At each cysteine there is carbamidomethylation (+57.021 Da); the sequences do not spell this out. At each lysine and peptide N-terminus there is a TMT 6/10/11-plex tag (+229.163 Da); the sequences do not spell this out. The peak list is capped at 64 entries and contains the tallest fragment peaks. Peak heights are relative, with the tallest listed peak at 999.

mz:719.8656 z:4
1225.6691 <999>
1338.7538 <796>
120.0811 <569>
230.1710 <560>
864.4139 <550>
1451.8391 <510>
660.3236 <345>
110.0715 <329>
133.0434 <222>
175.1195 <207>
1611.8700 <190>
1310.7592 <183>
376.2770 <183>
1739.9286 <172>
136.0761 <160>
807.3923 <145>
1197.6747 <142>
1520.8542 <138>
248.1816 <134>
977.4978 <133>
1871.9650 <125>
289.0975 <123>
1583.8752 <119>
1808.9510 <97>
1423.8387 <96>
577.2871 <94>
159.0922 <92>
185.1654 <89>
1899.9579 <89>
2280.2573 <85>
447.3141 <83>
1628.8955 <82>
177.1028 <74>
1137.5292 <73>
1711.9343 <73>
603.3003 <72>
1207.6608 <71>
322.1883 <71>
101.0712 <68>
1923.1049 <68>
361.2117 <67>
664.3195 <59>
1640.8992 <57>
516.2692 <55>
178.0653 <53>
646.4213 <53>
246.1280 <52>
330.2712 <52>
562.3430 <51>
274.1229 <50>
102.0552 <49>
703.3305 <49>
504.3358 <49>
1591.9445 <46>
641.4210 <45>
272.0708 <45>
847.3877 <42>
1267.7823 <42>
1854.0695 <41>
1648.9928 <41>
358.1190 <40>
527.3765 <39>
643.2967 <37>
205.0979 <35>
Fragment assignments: y1 = 175.1195, y2 = 322.1883, y4 = 516.2692, y5 = 603.3003, y6 = 660.3236, y7 = 807.3923, y8 = 864.4139, y9 = 977.4978, y10 = 1137.5292, b1 = 361.2117, b3 = 577.2871, b4 = 664.3195, b7 = 1225.6691, b8 = 1338.7538, b9 = 1451.8391, b10 = 1611.8700, b11 = 1739.9286, b12 = 1899.9579, y6-NH3 = 643.2967, y8-NH3 = 847.3877, b5-H2O = 703.3305, b7-H2O = 1207.6608, a7 = 1197.6747, a8 = 1310.7592, a9 = 1423.8387, a10 = 1583.8752, a11 = 1711.9343, a12 = 1871.9650, GF-CO internal = 177.1028, GF internal = 205.0979, LC-CO internal = 246.1280, LC internal = 274.1229, CQ internal = 289.0975, imm. Q = 101.0712, imm. E = 102.0552, imm. H = 110.0715, imm. F = 120.0811, imm. C(cam) = 133.0434, whole tag = 230.1710
Peptide call: MSESGFKLLCQCLGFGSGHFR
Estimated confidence: 0.99
Calculated monoisotopic mass: 2875.4337 Da | Error: -0.2 ppm | Intensity explained: 80% | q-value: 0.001 | From protein: Fibronectin (FN1, P02751) | Protein positions: 2315-2335 | Precursor neutral mass: 2875.433 Da | Order not shown by the fragments: S2-E3, G5-K7, G18-H19

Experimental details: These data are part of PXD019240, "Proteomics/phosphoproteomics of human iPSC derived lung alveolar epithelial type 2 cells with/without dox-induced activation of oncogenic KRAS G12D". Organism(s): Homo sapiens. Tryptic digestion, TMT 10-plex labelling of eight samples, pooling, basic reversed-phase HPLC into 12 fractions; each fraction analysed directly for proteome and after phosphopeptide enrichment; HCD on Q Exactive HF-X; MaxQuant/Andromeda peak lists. Cleaved with trypsin. Analysis was carried out on Q Exactive HF-X. The software merged each recognised isotope cluster into one peak at charge 1.